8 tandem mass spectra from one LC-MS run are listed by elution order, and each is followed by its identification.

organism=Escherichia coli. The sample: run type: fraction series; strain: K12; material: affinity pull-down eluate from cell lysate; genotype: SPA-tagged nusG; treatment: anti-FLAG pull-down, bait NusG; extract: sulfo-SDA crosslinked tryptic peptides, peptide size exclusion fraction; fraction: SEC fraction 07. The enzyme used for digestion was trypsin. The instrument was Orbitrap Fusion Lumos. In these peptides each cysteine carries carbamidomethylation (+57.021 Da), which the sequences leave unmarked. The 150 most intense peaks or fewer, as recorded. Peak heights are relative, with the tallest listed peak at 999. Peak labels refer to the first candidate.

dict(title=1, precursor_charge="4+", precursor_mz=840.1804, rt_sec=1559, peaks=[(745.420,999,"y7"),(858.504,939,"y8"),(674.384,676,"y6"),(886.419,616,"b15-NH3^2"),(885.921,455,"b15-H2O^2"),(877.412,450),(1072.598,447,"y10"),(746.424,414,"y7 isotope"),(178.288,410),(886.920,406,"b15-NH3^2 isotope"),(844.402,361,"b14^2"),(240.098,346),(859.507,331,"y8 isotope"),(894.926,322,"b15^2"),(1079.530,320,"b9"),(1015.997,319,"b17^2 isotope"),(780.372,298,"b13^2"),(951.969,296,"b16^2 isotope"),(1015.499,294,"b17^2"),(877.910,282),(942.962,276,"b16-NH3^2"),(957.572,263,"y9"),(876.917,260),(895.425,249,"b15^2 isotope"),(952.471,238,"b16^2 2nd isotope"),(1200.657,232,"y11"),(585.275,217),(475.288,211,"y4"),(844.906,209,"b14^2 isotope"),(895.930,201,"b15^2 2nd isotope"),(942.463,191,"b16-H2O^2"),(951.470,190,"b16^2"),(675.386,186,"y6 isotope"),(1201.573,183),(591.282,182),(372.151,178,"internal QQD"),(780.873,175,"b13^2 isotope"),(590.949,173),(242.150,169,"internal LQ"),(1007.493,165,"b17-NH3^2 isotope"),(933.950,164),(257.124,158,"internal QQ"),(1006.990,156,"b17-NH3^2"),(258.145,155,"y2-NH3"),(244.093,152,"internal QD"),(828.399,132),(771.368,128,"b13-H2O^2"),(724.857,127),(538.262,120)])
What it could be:
#1 QVHEQCLALHSQQQTLQQQDVLAAQSLQK (90%)
Chemical formula: C141H233N45O48S
Explained intensity: 79%
Bond coverage: 13 of 28
Protein: Nuclease SbcCD subunit C (sbcC, P13458)
Protein positions: 721-749
Observed mass: 3356.692 Da

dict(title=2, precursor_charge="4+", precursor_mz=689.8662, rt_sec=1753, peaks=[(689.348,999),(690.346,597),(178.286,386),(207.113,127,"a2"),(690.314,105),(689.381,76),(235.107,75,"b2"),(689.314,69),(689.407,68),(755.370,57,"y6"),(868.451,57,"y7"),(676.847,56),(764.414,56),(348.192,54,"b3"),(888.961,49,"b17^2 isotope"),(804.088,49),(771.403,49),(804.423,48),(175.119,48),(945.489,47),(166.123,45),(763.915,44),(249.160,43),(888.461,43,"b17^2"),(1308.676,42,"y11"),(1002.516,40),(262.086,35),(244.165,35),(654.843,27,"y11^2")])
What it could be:
#1 AYIVSQGHLIAHGTPTEILQDEHVK (90%)
Chemical formula: C123H194N34O38
Explained intensity: 16%
Bond coverage: 6 of 24
Protein: Lipopolysaccharide export system ATP-binding protein LptB (lptB, P0A9V3)
Protein positions: 207-231
Observed mass: 2755.436 Da

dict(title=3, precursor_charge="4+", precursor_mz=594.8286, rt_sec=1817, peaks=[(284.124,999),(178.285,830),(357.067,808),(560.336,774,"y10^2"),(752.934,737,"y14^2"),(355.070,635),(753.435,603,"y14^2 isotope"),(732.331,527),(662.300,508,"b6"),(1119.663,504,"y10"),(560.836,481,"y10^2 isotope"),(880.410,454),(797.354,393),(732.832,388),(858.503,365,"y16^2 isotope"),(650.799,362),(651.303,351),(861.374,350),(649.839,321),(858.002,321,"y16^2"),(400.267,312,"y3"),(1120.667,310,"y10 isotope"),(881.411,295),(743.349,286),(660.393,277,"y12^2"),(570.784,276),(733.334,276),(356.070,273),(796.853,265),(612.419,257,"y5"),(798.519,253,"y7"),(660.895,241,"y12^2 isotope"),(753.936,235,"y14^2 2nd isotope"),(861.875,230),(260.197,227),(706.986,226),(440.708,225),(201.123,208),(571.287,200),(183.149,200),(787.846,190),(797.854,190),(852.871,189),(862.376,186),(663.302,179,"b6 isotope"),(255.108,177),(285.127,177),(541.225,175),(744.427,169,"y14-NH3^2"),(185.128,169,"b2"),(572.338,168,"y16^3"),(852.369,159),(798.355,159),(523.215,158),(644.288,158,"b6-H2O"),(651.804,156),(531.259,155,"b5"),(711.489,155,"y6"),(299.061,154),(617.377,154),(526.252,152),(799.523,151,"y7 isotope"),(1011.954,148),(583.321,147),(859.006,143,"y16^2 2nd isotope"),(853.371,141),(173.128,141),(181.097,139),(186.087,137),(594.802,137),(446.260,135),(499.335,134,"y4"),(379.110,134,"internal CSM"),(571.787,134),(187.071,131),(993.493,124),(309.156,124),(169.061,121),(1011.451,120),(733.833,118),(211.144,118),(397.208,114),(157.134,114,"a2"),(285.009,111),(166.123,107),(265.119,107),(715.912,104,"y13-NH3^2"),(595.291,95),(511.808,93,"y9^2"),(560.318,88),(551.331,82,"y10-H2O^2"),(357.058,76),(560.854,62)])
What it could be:
#1 LAVCSMPIGQSLPSHSVIVPRK (99%)
Chemical formula: C104H178N30O29S2
Explained intensity: 36%
Bond coverage: 12 of 21
Protein: Beta sliding clamp (dnaN, P0A990)
Protein positions: 177-198
Observed mass: 2375.285 Da

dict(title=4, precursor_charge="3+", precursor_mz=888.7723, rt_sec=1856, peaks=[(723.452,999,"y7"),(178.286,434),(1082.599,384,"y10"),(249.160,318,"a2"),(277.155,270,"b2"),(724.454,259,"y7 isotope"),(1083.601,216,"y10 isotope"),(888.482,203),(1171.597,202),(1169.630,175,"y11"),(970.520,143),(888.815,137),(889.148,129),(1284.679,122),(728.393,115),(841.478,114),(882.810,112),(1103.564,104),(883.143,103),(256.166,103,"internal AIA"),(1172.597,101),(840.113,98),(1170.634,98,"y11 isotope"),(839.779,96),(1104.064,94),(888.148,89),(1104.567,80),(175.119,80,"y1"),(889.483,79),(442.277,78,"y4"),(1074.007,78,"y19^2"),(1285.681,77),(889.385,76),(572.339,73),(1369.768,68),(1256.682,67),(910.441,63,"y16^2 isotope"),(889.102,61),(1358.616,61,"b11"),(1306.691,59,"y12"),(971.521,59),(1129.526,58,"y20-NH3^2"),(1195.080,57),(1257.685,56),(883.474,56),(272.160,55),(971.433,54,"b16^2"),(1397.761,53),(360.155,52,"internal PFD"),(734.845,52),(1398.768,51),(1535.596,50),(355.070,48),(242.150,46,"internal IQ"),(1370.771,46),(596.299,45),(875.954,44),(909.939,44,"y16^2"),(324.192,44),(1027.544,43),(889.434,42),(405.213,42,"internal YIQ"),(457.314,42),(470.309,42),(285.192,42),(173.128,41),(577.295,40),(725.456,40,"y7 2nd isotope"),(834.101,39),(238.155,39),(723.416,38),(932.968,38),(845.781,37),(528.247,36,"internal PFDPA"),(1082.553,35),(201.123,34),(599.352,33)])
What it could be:
#1 IYIQNVDHCNTHSPFDPAIAPVR (90%)
Chemical formula: C118H178N34O35S
Explained intensity: 46%
Bond coverage: 9 of 22
Protein: Ribonucleoside-diphosphate reductase 1 subunit alpha (nrdA, P00452)
Protein positions: 412-434
Observed mass: 2663.295 Da

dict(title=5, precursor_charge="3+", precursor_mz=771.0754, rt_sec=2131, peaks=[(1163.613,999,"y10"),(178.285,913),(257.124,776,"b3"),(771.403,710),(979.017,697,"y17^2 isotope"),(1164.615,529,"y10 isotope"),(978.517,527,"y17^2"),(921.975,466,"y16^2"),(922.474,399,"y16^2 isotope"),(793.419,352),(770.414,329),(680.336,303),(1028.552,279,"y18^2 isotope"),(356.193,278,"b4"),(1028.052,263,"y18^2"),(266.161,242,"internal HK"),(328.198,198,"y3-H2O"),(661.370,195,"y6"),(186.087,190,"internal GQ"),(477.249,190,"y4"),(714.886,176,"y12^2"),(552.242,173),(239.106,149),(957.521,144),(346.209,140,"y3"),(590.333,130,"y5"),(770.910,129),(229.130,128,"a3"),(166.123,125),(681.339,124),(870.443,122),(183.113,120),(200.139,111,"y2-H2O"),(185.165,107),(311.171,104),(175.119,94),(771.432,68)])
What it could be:
#1 AGQVLGELDHKPYEIALMQAK (90%)
Chemical formula: C103H167N27O31S
Explained intensity: 63%
Bond coverage: 9 of 20
Protein: UPF0194 membrane protein YbhG (ybhG, Q8X7Y9)
Protein positions: 68-88
Observed mass: 2310.204 Da

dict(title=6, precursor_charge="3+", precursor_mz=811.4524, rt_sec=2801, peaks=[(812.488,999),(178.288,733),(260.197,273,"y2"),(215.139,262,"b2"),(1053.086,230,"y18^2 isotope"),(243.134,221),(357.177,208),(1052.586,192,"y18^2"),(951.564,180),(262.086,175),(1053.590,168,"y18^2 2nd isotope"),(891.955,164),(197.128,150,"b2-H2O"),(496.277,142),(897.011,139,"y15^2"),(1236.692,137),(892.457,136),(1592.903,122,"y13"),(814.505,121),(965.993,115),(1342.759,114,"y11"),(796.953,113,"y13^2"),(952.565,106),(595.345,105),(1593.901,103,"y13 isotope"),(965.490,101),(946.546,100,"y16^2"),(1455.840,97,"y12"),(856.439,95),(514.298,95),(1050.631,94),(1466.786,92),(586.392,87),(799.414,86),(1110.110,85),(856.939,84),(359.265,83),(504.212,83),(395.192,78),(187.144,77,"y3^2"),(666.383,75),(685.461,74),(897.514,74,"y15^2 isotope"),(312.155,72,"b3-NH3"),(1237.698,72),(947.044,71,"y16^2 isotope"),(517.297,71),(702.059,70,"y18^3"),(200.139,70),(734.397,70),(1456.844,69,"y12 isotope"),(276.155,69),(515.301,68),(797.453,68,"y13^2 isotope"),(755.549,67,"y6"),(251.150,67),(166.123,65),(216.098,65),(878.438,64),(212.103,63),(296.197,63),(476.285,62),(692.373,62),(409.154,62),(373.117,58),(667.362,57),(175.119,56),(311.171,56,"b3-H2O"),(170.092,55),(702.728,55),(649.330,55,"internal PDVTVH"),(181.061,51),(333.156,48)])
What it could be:
#1 LTNPDVTVHLEVEDDRLLLIK (99%)
Chemical formula: C108H182N28O35
Explained intensity: 31%
Bond coverage: 10 of 20
Protein: tRNA sulfurtransferase (thiI, Q8XE74)
Protein positions: 143-163
Observed mass: 2431.335 Da
Likely also present: LENM[Oxidation]FANMTEGEVHEVNIVLK [z=3] - b2 (243.13); b3 (357.18); y3 (359.27); b4 (504.21); y5 (586.39); y6 (685.46); y7 (814.51); y8 (951.56); y9 (1050.63); y11 (1236.69); y13 (1466.79)

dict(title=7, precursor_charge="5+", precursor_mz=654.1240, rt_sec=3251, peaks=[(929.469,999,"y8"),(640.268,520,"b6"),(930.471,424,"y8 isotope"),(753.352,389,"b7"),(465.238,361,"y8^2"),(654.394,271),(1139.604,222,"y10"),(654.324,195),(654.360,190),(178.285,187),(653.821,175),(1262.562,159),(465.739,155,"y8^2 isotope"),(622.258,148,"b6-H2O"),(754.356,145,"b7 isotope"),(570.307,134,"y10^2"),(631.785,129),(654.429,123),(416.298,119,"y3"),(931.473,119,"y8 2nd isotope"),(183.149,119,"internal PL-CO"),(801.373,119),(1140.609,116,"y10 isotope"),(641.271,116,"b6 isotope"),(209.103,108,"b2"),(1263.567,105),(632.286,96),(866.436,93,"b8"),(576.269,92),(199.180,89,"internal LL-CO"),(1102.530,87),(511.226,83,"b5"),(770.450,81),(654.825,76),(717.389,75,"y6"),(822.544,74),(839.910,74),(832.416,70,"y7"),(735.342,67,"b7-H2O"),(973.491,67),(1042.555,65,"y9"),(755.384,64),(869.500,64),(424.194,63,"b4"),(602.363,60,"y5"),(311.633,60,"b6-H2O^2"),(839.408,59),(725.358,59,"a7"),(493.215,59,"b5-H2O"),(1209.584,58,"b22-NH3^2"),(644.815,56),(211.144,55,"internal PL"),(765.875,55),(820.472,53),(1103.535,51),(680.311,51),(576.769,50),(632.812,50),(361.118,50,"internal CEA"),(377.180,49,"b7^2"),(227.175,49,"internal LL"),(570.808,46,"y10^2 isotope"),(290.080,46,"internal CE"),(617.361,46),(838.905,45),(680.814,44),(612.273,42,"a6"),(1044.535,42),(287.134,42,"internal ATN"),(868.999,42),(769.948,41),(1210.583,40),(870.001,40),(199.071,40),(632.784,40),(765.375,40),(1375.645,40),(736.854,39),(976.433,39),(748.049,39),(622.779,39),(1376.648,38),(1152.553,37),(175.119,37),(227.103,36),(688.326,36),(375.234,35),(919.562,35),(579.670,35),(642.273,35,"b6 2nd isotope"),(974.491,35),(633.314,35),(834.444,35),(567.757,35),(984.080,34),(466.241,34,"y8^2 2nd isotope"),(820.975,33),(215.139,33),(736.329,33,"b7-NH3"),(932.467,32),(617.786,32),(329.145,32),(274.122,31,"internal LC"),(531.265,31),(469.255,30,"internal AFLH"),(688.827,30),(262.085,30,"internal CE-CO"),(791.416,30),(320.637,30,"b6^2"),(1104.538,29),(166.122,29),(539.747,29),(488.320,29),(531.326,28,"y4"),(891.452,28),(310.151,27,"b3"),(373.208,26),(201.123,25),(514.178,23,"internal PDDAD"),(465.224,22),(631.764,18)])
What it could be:
#1 HATNSELLCEAFLHAFTGQPLPDDADLRK (99%)
Chemical formula: C143H220N40O46S
Explained intensity: 56%
Bond coverage: 15 of 28
Protein: Met repressor (metJ, P0A8U8)
Protein positions: 51-79
Observed mass: 3265.584 Da

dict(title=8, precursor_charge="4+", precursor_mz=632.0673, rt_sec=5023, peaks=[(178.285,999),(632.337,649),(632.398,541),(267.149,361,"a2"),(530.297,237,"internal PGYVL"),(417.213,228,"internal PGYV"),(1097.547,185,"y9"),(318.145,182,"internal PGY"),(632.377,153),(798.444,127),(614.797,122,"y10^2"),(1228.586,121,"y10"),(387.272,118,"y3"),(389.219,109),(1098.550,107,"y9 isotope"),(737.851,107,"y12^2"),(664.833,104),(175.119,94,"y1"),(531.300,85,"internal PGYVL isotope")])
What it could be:
#1 FFPGYVLVQM[Oxidation]VMNDASWHLVR (90%)
Chemical formula: C118H173N29O29S2
Explained intensity: 42%
Bond coverage: 5 of 20
Protein: Transcription termination/antitermination protein NusG (nusG, P0AFG1)
Protein positions: 64-84
Observed mass: 2524.240 Da